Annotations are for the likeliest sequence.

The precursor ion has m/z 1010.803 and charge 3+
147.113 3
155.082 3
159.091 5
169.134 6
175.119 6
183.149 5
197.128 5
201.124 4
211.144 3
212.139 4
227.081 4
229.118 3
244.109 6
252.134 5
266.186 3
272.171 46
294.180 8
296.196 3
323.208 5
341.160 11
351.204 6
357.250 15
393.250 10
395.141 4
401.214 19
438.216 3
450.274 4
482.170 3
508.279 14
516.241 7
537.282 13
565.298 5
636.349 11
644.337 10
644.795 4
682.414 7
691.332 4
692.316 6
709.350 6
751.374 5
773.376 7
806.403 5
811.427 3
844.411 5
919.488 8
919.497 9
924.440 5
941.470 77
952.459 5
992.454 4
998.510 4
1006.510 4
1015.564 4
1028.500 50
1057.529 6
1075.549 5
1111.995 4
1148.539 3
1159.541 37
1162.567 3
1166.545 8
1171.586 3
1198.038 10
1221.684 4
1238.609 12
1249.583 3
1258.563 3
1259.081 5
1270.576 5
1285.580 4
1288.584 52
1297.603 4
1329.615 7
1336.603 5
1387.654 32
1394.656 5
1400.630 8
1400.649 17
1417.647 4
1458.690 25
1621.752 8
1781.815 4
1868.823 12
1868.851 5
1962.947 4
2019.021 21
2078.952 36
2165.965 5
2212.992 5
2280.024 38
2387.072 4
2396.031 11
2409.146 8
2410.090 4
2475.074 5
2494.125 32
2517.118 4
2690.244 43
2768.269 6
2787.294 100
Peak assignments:
y26 2787.294
y8 941.470
y11 1288.584
y9 1028.500
y2 272.171
y25 2690.244
y21 2280.024
y10 1159.541
y18 2078.952
y12 1387.654
y23 2494.125
y13 1458.690
y3 401.214
internal PPVVD 508.279
b5 537.282
y16 1868.823
b3 341.160
b6 636.349
y22^2 1198.038
y5 644.337
internal PPVV 393.250
internal PPV 294.180
y14 1621.752
y4 516.241
y6 773.376
b2 244.109
internal PV-CO 169.134
internal GPPV 351.204
y1 175.119
internal PV 197.128
internal GPP 252.134
y7 844.411
b7 751.374
y8-NH3 924.440
b10 952.459
internal PI-CO 183.149
y11-H2O 1270.576
imm(W) 159.091
internal PPVVDG 565.298
internal IS 201.124
b23 2387.072
internal C[Carbamidomethyl]YA 395.141
y11^2 644.795
internal PI 211.144
internal GP 155.082
b4 438.216
b24-NH3^2 1249.583
internal VE 229.118
internal SC[Carbamidomethyl]YA 482.170
internal PVV 296.196
Possible identities:
* WGPPVVDGGSPISC[Carbamidomethyl]YAVEMSPAEKDEPR (confidence 0.99)
Modified residues: carbamidomethylation on C14
Order not fixed by the main ion series: W1-G2, G8-S10, P11-I12, S13-C14

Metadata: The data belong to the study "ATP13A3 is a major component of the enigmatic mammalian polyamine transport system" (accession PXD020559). Organism: Cricetulus griseus. The study asks why mutant Chinese hamster ovary cells (CHO-MG) take up less polyamine and resist the polyamine synthesis inhibitor MGBG. Label-free membrane proteomics compared four biological replicates each of wild-type CHO and CHO-MG cells, alongside genome sequencing and knockdown or complementation of ATP13A3. Sample details: strain: CHO cells; material: cells; extract: membrane fraction. Protein cleavage by trypsin. MS used: Q Exactive HF. The peak lists were processed by MaxQuant, which moves fragments of known charge to their 1+ m/z.